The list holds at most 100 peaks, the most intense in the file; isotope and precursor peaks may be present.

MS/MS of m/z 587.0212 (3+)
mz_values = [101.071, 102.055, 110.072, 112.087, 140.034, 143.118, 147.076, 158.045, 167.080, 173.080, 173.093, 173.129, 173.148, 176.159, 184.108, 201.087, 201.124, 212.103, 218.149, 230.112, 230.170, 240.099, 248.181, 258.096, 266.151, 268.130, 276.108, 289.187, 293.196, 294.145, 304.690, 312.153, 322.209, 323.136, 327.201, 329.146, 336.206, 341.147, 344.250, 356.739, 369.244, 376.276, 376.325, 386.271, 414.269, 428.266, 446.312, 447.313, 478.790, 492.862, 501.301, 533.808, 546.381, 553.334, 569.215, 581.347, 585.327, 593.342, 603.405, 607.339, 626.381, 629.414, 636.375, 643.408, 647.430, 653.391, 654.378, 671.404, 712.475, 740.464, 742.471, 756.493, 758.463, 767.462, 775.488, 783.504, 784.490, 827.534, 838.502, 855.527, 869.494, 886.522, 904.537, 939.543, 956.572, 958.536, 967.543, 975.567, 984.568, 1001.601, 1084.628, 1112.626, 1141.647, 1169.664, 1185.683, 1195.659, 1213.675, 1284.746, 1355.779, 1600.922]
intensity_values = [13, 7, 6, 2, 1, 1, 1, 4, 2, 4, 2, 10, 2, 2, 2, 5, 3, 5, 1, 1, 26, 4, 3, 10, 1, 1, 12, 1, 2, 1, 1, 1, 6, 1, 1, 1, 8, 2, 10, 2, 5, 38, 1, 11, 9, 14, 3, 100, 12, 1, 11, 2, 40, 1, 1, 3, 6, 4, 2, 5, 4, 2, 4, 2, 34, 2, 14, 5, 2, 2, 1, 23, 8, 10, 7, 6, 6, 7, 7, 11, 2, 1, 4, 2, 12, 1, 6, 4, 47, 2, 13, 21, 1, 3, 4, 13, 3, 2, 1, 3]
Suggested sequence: [+229.1629]-RPSTIAEQTVAK[+229.1629]
Assignment confidence: 0.99
Close rivals: n/a
Elemental formula: C71[13C]8H137N19[15N]2O23
Precursor error: +0.7 ppm
Explained intensity: 76%
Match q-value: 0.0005
Species: Homo sapiens
Precursor neutral mass: 1758.042 Da
Fragment assignments: {"376.28": "y1", "447.31": "y2", "546.38": "y3", "647.43": "y4", "775.49": "y5", "904.54": "y6", "975.57": "y7", "386.27": "b1", "671.40": "b4", "336.21": "b4^2", "784.49": "b5", "855.53": "b6", "428.27": "b6^2", "984.57": "b7", "1112.63": "b8", "1213.68": "b9", "607.34": "b9^2", "629.41": "y4-H2O", "758.46": "y5-NH3", "886.52": "y6-H2O", "958.54": "y7-NH3", "1355.78": "y11-H2O", "553.33": "b3-NH3", "653.39": "b4-H2O", "654.38": "b4-NH3", "327.20": "b4-H2O^2", "767.46": "b5-NH3", "838.50": "b6-NH3", "967.54": "b7-NH3", "1195.66": "b9-H2O", "643.41": "a4", "756.49": "a5", "827.53": "a6", "956.57": "a7", "1084.63": "a8", "1185.68": "a9", "581.35": "precursor-NH3^3", "173.09": "internal AE-CO", "173.13": "internal TV-CO", "201.09": "internal AE", "201.12": "internal TV", "212.10": "internal QT-H2O", "230.11": "internal QT", "329.15": "internal AEQ", "101.07": "imm. Q", "102.06": "imm. E", "112.09": "imm. R-NH3", "230.17": "intact tag"}

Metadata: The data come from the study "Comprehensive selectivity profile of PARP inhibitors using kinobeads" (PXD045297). Sample organism: Homo sapiens. Recorded for this sample: material: lysate mix of HEK293, K-562, HepG2 cells and placenta; method: kinobeads pull-down, TMT labelled. The enzyme used for digestion was trypsin.